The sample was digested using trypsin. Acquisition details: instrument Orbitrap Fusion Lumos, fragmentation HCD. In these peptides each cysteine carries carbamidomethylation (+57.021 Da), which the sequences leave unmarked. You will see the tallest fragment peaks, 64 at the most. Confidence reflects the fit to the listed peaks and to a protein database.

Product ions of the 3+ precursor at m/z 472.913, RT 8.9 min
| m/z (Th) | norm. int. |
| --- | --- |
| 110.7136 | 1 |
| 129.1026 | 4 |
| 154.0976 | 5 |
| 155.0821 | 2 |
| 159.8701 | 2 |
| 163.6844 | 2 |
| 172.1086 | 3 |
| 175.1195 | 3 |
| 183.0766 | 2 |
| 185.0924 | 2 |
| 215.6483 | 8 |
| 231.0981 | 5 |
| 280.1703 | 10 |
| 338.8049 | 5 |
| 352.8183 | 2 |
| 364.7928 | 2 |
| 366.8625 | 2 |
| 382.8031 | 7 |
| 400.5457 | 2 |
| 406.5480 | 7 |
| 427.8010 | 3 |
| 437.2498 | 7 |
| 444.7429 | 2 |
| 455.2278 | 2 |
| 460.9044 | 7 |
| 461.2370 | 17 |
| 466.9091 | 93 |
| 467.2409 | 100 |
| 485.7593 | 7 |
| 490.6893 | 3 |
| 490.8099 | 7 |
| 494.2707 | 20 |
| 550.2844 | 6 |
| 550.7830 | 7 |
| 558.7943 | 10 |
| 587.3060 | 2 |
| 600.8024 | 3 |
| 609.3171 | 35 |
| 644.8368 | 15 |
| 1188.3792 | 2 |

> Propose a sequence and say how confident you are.
QATENAKDEVRR
Estimated probability: 99%
Not ruled out: none

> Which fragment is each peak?
a2+ = 172.11 | y1+ = 175.12 | b2-NH3+ = 183.08 | y3++ = 215.65 | internal-TE = 231.10 | y4++ = 280.17 | y10+++ = 406.55 | y7++ = 437.25 | prec-H2O+++ = 466.91 | prec-NH3+++ = 467.24 | y8-NH3++ = 485.76 | y8++ = 494.27 | y9-NH3++ = 550.28 | y9-NH3++ iso1 = 550.78 | y9++ = 558.79 | y10-NH3++ = 600.80 | y10++ = 609.32 | y11++ = 644.84